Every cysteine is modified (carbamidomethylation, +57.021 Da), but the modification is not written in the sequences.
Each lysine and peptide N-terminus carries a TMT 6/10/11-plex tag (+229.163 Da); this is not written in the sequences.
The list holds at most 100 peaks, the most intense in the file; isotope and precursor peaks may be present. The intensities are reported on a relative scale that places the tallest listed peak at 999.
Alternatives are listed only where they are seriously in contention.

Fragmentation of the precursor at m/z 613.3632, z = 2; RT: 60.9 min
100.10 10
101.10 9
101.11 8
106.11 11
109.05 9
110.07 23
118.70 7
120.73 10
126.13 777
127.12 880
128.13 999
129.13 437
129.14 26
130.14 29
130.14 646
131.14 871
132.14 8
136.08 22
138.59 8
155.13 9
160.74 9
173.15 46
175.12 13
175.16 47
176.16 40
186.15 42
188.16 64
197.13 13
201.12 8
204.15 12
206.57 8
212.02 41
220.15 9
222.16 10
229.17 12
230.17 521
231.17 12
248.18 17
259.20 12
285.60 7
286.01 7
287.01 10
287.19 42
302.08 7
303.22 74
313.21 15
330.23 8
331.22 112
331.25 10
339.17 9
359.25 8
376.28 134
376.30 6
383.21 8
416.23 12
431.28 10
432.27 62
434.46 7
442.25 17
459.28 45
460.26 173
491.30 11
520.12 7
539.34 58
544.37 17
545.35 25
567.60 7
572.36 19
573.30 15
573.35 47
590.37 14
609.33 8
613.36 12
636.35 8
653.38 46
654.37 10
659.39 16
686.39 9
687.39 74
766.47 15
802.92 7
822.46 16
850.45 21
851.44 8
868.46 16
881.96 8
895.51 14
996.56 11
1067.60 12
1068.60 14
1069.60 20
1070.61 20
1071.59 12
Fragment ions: y1 = 376.28; y2 = 539.34; y6 = 895.51; b1 = 331.22; b5 = 687.39; b6 = 850.45; y1-NH3 = 359.25; a1 = 303.22; a5 = 659.39; a6 = 822.46; precursor^2 = 613.36; imm(Y) = 136.08; tag ion = 230.17; reporter = 126.13; reporter = 127.12; reporter = 128.13; reporter = 129.13; reporter = 129.14; reporter = 130.14; reporter = 130.14; reporter = 131.14; reporter 13C = 132.14; tag ion 13C = 231.17
Sequence: TGVAEYK (0.50)
Measured neutral mass: 1224.712 Da

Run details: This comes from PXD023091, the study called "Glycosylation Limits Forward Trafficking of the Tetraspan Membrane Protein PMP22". Species of origin: Homo sapiens. HEK293 cells transfected with myc-PMP22 variants; anti-myc co-IP from CHAPS lysates, chloroform/methanol precipitation, trypsin digestion, TMT 6-plex labelling; MudPIT LC-MS/MS on Q Exactive HF or Exploris 480, DDA HCD. Sample conditions: strain: HEK293; material: cell lysate; treatment: anti-myc co-immunoprecipitation (PMP22 bait); extract: anti-myc immunoprecipitate; method: TMT 6-plex, MudPIT LC-MS/MS. The sample was digested using trypsin. Fragmented using HCD.